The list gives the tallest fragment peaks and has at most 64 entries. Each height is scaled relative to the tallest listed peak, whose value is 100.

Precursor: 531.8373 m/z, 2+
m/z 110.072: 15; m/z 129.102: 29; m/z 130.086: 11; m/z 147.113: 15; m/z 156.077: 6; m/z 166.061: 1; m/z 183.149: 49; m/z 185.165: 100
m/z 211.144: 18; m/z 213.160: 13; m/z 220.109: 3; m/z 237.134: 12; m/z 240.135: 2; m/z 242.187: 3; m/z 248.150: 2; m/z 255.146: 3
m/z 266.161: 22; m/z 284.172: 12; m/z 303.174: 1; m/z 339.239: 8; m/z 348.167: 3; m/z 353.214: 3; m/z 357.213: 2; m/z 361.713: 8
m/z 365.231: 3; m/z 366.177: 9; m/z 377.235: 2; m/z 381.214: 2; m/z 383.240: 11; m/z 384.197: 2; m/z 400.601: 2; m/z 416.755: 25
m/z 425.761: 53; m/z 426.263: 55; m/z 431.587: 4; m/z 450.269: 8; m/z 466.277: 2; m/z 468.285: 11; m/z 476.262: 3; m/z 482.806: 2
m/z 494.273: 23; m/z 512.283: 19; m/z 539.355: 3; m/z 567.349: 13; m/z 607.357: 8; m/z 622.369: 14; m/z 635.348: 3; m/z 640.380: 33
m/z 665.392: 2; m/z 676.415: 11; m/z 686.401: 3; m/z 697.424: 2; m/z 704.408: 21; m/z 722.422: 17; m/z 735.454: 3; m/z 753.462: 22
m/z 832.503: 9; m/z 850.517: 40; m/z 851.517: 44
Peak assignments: {"y1 +K": 147.11, "y2 +H": 284.17, "y3 +V": 383.24, "y4 +E": 512.28, "y5 +K": 640.38, "y6 +L": 753.46, "y6(2+)": 377.24, "y7 +P": 850.52, "y7(2+)": 425.76, "b2 +VI": 213.16, "y1-H2O": 129.10, "y1-NH3": 130.09, "y2-H2O": 266.16, "y3-H2O": 365.23, "y4-H2O": 494.27, "y5-H2O": 622.37, "y6-H2O": 735.45, "y7-H2O": 832.50, "y7-H2O(2+)": 416.76, "b8-NH3(2+)": 450.27, "a2": 185.17, "internal IP-CO": 183.15, "internal IP": 211.14, "internal VH": 237.13, "internal LK": 242.19, "internal PLK": 339.24, "internal EVH-H2O": 348.17, "internal KEV": 357.21, "internal EVH": 366.18, "internal PLKE": 468.29, "internal PLKEV": 567.35, "internal PLKEVH": 704.41, "Imm-H": 110.07, "y7(2+)+i": 426.26}
Peptide call: VIPLKEVHK
Est. probability: 0.99
Also possible: none close
PTMs: none
Calculated mass: 1061.6597 Da
Intensity explained: 83%
Source protein: Pleckstrin homology domain-containing family A member 1 (PLEKHA1, Q9HB21)
Species: Homo sapiens

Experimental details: Sample organism: Homo sapiens. The protein sample was treated with trypsin for digestion. Precursor fragmentation: HCD.